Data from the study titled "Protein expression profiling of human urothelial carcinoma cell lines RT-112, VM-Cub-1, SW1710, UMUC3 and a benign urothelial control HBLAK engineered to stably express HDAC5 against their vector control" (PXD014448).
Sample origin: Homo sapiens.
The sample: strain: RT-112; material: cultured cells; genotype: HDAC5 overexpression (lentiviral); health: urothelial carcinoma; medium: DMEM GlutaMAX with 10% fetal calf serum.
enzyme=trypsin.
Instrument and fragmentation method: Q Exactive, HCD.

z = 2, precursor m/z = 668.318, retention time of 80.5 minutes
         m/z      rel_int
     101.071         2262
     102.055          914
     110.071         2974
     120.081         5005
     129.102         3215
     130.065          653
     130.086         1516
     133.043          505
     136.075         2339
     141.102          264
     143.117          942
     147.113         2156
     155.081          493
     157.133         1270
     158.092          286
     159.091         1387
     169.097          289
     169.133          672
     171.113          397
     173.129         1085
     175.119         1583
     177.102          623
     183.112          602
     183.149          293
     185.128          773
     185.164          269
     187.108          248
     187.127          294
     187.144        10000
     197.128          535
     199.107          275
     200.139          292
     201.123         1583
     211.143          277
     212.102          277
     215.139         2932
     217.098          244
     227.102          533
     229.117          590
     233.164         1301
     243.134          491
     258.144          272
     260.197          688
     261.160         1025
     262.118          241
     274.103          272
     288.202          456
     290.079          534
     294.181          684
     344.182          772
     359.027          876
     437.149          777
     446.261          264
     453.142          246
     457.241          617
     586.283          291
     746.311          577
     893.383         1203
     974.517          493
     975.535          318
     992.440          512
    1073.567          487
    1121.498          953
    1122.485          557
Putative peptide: TIEVFC[+57.0215]EYFK
Assignment confidence: 0.99
Modified residues: carbamidomethylation on C6
Chemical formula: C63H90N12O18S
Calculated monoisotopic mass: 1334.6217 Da
Explained intensity: 59%
Bond coverage: 8 of 9
Residues the ladder does not order: T1-I2
Peak assignments: 102.055 immonium E; 120.081 immonium F; 129.102 y1-H2O; 130.086 y1-NH3; 133.043 immonium C(cam); 136.075 immonium Y; 147.113 y1; 187.144 a2; 197.128 b2-H2O; 201.123 EV-CO internal; 215.139 b2; 229.117 EV internal; 243.134 IE internal; 290.079 C[+57.0215]E internal; 294.181 y2; 344.182 b3; 437.149 FC[+57.0215]E internal; 453.142 C[+57.0215]EY internal; 457.241 y3; 586.283 y4; 746.311 y5; 893.383 y6; 992.440 y7; 1121.498 y8